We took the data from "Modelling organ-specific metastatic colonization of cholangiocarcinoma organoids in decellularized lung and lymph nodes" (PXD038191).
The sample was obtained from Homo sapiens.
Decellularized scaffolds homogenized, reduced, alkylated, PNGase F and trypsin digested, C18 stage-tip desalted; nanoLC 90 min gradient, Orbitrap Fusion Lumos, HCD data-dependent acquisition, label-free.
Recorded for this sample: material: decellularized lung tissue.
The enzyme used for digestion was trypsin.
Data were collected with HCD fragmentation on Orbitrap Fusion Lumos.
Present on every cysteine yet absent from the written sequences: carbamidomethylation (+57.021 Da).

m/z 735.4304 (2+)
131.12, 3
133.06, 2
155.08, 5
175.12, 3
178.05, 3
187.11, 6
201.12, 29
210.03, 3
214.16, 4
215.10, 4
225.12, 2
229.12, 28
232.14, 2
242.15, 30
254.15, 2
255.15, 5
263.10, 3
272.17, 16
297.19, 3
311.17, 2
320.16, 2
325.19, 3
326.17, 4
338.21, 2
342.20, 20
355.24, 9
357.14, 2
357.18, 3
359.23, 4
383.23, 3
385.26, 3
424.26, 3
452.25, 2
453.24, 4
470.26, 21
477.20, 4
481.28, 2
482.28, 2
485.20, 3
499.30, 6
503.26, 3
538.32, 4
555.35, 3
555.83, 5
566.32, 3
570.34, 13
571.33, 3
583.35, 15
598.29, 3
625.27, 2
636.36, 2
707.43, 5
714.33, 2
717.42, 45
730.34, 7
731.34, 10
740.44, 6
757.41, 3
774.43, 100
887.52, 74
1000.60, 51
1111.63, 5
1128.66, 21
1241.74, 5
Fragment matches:
  175.12 y1
  201.12 a2
  214.16 int(LQ-CO)
  229.12 b2
  242.15 int(LQ)
  255.15 y2-NH3
  272.17 y2
  325.19 int(NLP)
  342.20 b3
  355.24 int(ILQ)
  385.26 y3
  452.25 b4-H2O
  453.24 b4-NH3
  470.26 b4
  482.28 y4-NH3
  499.30 y4
  555.35 a5
  566.32 b5-NH3
  570.34 y5
  583.35 b5
  757.41 y7-NH3
  774.43 y7
  887.52 y8
  1000.60 y9
  1111.63 y10-NH3
  1128.66 y10
  1241.74 y11
Best candidate: DILQLIGFANLPR
Chance of being right: 99%
Modifications: none; Chemical formula: C68H112N18O18; Calculated monoisotopic mass: 1468.8402 Da; Observed mass: 1468.846 Da